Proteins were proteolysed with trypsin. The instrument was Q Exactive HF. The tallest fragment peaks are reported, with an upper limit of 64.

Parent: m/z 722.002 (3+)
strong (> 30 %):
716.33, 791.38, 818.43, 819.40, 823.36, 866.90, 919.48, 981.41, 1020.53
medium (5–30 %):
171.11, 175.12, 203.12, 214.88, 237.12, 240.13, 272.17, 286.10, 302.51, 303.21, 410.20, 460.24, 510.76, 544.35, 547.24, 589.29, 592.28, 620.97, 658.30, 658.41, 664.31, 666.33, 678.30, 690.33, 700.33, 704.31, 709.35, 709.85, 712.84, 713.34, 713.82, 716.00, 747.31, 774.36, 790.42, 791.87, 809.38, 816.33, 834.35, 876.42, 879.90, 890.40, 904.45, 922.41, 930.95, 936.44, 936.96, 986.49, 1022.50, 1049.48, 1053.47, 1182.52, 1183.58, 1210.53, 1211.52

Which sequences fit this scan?
1. SSEKDAESFYTTC(+57.02)NQIRK (99%)

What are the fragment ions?
286.10 (b3-H2O); 303.21 (y2); 460.24 (y7++); 510.76 (y8++); 544.35 (y4); 658.41 (y5); 700.33 (y11-H2O++); 709.35 (y11++); 716.00 (precursor-H2O+++); 716.33 (precursor-NH3+++); 747.31 (b7); 809.38 (y13++); 816.33 (b8-H2O); 818.43 (y6); 834.35 (b8); 866.90 (y14++); 919.48 (y7); 930.95 (y15++); 981.41 (b9); 1020.53 (y8); 1183.58 (y9)